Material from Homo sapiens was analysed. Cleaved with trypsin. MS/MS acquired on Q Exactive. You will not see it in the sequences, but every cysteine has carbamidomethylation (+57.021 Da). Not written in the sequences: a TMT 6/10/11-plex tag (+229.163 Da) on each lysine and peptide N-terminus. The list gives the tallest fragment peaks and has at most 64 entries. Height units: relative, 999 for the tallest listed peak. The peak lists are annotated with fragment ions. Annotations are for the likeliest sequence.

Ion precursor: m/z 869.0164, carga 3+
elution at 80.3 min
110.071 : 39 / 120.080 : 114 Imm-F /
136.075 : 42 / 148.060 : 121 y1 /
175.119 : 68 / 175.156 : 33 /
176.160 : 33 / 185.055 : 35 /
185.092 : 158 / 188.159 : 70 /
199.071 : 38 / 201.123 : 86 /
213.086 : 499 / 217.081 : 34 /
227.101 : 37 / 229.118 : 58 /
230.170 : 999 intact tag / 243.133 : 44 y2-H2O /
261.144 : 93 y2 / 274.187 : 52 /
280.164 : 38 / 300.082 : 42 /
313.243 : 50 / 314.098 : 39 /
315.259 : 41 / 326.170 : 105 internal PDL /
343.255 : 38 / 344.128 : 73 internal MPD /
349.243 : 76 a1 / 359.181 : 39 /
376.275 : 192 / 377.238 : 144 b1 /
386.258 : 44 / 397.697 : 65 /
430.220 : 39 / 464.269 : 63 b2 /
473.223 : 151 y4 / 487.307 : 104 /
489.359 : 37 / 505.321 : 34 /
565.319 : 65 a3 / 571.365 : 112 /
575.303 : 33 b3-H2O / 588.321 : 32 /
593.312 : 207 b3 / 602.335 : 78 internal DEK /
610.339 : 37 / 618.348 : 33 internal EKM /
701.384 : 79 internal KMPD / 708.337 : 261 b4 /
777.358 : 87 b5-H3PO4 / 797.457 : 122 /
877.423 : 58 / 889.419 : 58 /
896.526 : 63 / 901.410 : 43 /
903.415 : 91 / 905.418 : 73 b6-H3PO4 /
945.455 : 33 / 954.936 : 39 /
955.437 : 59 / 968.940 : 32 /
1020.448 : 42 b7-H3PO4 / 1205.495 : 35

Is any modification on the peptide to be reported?
Yes. Modification(s): phosphorylation on S5 and phosphorylation on S8.

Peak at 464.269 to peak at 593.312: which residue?
Spacing 129.043 -> glutamate (E), residue mass 129.043.

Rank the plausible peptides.
FSEDS(ph)QDS(ph)DDEKMPDLE - almost certain

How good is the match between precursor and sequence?
Theoretical m/z 869.0163; mass error +0.2 ppm.

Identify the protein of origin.
Isoform 4 of Prostaglandin E synthase 3 (PTGES3, Q15185-4), residues 123 to 139.

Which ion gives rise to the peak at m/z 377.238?
That peak, m/z 377.238, is b1: the first residue (F), charge 1+.

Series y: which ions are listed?
y1, y2 and y4.